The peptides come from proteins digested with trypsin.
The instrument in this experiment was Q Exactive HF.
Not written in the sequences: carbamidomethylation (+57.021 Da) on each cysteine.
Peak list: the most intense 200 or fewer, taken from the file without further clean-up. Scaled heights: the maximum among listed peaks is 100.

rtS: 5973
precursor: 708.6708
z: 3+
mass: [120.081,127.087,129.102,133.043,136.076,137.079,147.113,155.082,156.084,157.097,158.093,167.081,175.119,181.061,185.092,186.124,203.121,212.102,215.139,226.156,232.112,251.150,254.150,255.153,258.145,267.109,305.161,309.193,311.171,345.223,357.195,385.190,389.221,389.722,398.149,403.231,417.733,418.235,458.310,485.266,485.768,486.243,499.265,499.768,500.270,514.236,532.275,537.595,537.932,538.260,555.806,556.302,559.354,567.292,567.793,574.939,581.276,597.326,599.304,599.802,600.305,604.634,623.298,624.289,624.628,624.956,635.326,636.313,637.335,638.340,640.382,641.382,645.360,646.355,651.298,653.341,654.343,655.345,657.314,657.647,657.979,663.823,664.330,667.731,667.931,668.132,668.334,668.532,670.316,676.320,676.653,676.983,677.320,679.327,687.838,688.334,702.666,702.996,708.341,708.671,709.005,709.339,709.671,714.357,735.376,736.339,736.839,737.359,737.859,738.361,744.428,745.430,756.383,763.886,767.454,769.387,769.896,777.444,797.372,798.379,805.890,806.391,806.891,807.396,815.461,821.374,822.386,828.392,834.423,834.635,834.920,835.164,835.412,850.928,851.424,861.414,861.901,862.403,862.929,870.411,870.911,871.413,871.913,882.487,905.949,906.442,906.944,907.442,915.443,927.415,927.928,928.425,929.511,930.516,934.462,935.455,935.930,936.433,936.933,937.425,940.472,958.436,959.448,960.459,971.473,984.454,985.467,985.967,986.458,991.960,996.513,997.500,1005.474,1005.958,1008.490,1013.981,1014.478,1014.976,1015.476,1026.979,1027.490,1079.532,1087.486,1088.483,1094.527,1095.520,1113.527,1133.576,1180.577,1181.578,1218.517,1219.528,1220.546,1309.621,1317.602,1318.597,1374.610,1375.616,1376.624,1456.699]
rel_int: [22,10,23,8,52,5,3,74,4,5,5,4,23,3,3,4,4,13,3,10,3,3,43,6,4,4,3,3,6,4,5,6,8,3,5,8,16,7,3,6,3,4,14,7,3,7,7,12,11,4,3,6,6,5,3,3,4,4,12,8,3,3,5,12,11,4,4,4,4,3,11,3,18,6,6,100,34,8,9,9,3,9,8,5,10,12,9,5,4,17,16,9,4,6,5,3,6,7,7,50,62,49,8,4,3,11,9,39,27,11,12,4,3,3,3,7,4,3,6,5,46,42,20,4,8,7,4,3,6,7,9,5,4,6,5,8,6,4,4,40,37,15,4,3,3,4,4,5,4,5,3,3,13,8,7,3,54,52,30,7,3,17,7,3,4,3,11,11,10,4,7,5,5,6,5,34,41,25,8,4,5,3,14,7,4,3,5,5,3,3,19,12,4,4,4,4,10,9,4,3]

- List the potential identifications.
  PGVMEHFETATRDPSFFR (confident)

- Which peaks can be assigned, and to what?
  120.08 = F immonium | 127.09 = a2 | 129.10 = internal GV-CO | 155.08 = b2 | 156.08 = b2 M+1 | 157.10 = internal GV | 158.09 = y1-NH3 | 167.08 = internal PS-H2O | 175.12 = y1 | 185.09 = internal PS | 226.16 = a3 | 254.15 = b3 | 255.15 = b3 M+1 | 267.11 = internal EH | 305.16 = y2-NH3 | 357.20 = a4 | 385.19 = b4 | 398.15 = internal MEH | 514.24 = b5 | 599.30 = y10^2+ | 599.80 = y10^2+ M+1 | 600.31 = y10^2+ M+2 | 623.30 = a6 | 624.29 = y15^3+ | 624.63 = y15^3+ M+1 | 635.33 = y5-H2O | 636.31 = y5-NH3 | 651.30 = b6 | 653.34 = y5 | 654.34 = y5 M+1 | 655.35 = y5 M+2 | 657.31 = y16^3+ | 657.65 = y16^3+ M+1 | 657.98 = y16^3+ M+2 | 663.82 = y11^2+ | 664.33 = y11^2+ M+1 | 676.32 = y17^3+ | 676.65 = y17^3+ M+1 | 676.98 = y17^3+ M+2 | 677.32 = y17^3+ M+3 | 702.67 = precursor-H2O^3+ | 703.00 = precursor-H2O^3+ M+1 | 708.67 = precursor^3+ | 709.01 = precursor^3+ M+1 | 709.34 = precursor^3+ M+2 | 709.67 = precursor^3+ M+3 | 736.34 = b13^2+ | 736.84 = b13^2+ M+1 | 737.36 = y12^2+ | 737.86 = y12^2+ M+1 | 738.36 = y12^2+ M+2 | 797.37 = y13-NH3^2+ | 805.89 = y13^2+ | 806.39 = y13^2+ M+1 | 806.89 = y13^2+ M+2 | 807.40 = y13^2+ M+3 | 861.41 = y14-H2O^2+ | 861.90 = y14-NH3^2+ | 862.40 = y14-NH3^2+ M+1 | 870.41 = y14^2+ | 870.91 = y14^2+ M+1 | 871.41 = y14^2+ M+2 | 871.91 = y14^2+ M+3 | 935.93 = y15^2+ | 936.43 = y15^2+ M+1 | 936.93 = y15^2+ M+2 | 985.47 = y16^2+ | 985.97 = y16^2+ M+1 | 1008.49 = y8-NH3 | 1013.98 = y17^2+ | 1014.48 = y17^2+ M+1 | 1014.98 = y17^2+ M+2 | 1015.48 = y17^2+ M+3 | 1079.53 = y9-NH3 | 1180.58 = y10-NH3 | 1181.58 = y10-NH3 M+1 | 1309.62 = y11-NH3 | 1456.70 = y12-NH3